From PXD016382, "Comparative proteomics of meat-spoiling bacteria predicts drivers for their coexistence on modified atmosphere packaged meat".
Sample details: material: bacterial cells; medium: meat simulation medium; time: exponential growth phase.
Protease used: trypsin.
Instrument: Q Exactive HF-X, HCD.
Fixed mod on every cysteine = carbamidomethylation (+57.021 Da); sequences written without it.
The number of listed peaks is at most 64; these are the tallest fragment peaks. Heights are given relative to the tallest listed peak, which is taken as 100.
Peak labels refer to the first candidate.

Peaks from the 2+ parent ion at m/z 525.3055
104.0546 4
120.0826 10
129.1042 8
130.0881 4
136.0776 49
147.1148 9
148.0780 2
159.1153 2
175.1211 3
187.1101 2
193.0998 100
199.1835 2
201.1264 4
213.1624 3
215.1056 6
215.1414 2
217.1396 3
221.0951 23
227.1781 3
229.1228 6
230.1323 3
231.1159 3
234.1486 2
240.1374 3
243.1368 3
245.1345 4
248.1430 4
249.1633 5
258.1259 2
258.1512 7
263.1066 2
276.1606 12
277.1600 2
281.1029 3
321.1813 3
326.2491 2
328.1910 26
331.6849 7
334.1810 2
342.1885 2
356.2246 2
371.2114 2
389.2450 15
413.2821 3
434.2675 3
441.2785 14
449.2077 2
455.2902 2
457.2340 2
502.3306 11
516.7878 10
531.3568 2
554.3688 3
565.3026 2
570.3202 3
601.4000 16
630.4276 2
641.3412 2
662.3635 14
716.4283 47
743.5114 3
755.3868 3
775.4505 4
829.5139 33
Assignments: 129.1042 y1-H2O, 130.0881 y1-NH3, 136.0776 imm(Y), 147.1148 y1, 187.1101 internal-DV-CO, 193.0998 a2, 199.1835 internal-LI-CO, 201.1264 internal-ID-CO, 213.1624 internal-VL, 215.1056 internal-DV, 215.1414 internal-IE-CO, 221.0951 b2, 227.1781 internal-LI, 229.1228 internal-ID, 243.1368 internal-IE, 249.1633 internal-YI-CO, 258.1512 y2-H2O, 276.1606 y2, 277.1600 internal-YI, 326.2491 internal-VLI, 328.1910 internal-IDV, 334.1810 b3, 356.2246 internal-LIE, 389.2450 y3, 441.2785 internal-IDVL, 449.2077 b4, 455.2902 internal-VLIE, 502.3306 y4, 516.7878 precursor-NH3^2+, 601.4000 y5, 716.4283 y6, 829.5139 y7
Best match: GYIDVLIEK
How sure: very high
Next best: none
PTMs: none
Chemical formula: C49H80N10O15
Calculated mass: 1048.5805 Da
Precursor mass error: +15.2 ppm
Cleavages seen: 7 of 8
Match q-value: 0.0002
Taxon: Carnobacterium divergens